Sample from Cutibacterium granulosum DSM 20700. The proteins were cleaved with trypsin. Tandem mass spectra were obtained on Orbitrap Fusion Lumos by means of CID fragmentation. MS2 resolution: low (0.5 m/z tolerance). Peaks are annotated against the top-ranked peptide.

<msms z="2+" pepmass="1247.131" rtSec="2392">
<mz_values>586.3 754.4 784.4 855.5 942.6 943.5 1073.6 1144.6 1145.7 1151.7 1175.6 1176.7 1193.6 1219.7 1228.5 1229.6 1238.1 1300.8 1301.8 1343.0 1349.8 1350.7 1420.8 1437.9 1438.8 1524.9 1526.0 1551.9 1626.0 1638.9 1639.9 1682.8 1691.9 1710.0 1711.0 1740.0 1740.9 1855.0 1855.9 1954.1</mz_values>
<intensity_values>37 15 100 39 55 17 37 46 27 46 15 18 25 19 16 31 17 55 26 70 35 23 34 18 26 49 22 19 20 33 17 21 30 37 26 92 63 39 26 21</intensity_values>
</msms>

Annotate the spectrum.
586.3 y6 | 784.4 y8 +PT | 855.5 y9 +A | 942.6 y10 +S | 1073.6 y11 +M | 1144.6 y12 +A | 1300.8 y14 +GV | 1437.9 y15 +H | 1524.9 y16 +S | 1626.0 y17 +T | 1682.8 y18 +G | 1740.0 y19 +G | 1855.0 y20 +D | 1954.1 y21 +V | 754.4 b8 | 1193.6 b13 | 1349.8 b15 +GV | 1420.8 b16 +A | 1551.9 b17 +M | 1638.9 b18 +S | 1710.0 b19 +A | 1175.6 b13-H2O | 1176.7 b13-NH3 | 1691.9 b19-H2O | 1238.1 precursor-H2O++ | 943.5 y10 M+1 | 1145.7 y12 M+1 | 1301.8 y14 M+1 | 1350.7 b15 M+1 | 1526.0 y16 M+1 | 1639.9 b18 M+1 | 1711.0 b19 M+1 | 1740.9 y19 M+1 | 1855.9 y20 M+1

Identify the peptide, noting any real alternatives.
GGQVVVVDGGTSHGVAMSAPTPGASVR, 0.99

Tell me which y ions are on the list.
y6, y8, y9, y10, y11, y12, y14, y15, y16, y17, y18, y19, y20 and y21.

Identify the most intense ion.
m/z 784.4, ion y8, the last 8 residues (PTPGASVR), charge 1+.

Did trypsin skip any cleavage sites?
The peptide contains none.

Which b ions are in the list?
b8, b13, b15, b16, b17, b18 and b19.